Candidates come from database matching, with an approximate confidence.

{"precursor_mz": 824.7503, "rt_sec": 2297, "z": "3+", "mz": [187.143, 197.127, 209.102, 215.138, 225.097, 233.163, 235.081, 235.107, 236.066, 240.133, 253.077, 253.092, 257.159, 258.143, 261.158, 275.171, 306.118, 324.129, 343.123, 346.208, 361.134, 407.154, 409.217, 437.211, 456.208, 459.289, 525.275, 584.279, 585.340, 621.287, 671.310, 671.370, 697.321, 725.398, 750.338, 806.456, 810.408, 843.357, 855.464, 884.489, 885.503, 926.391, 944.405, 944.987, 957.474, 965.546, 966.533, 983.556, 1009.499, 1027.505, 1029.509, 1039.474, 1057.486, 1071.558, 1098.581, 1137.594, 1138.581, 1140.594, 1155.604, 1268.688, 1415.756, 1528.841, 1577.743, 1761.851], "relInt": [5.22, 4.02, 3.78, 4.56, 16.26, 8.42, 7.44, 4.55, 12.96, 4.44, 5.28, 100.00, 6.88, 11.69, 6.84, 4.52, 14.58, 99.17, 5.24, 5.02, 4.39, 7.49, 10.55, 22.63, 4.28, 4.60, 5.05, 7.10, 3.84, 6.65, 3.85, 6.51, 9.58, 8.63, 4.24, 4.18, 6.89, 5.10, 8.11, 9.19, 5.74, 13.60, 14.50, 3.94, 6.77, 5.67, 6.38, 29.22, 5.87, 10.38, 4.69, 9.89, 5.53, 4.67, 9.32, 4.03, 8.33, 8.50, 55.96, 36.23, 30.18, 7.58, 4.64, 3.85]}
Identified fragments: int. TL-CO (187.143); int. TL-H2O (197.127); int. HA (209.102); int. TL (215.138); a2 (225.097); int. IF-CO (233.163); b2-H2O (235.081); int. FS (235.107); b2 (253.092); y2-H2O (257.159); y2-NH3 (258.143); int. IF (261.158); y2 (275.171); b3-H2O (306.118); b3 (324.129); y3 (346.208); int. SGDT (361.134); int. FSGD (407.154); a4 (409.217); b4 (437.211); y4 (459.289); b5 (584.279); b6 (671.310); y6 (671.370); b8 (843.357); y8 (884.489); b9-H2O (926.391); b9 (944.405); y18(2+) (944.987); y9-H2O (965.546); y9-NH3 (966.533); y9 (983.556); b10-H2O (1039.474); b10 (1057.486); y10 (1098.581); y11-H2O (1137.594); y11-NH3 (1138.581); y11 (1155.604); y12 (1268.688); y13 (1415.756); y14 (1528.841)
Candidates, best first:
- DHAIFSGDTLFIGDVGRPDLAQK (confidence 0.99)
Mods: none
Chemical formula: C110H170N30O35
Monoisotopic mass: 2471.2445 Da
Precursor mass error: -6.2 ppm
Bonds covered: 17 of 22
Protein match: Beta-lactamase domain protein (Fjoh_4881, A5FA92)
Precursor neutral mass: 2471.229 Da
Order not shown by the fragments: D1-H2, G7-D8, G16-R17, P18-D19, Q22-K23

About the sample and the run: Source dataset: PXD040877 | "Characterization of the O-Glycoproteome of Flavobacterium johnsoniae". The sample is from Flavobacterium johnsoniae UW101. The sample: strain: UW101; material: soluble fraction; extract: SDS-PAGE gel bands, trypsin digest. Digestion protease: trypsin. Instrument used: Orbitrap Fusion Lumos.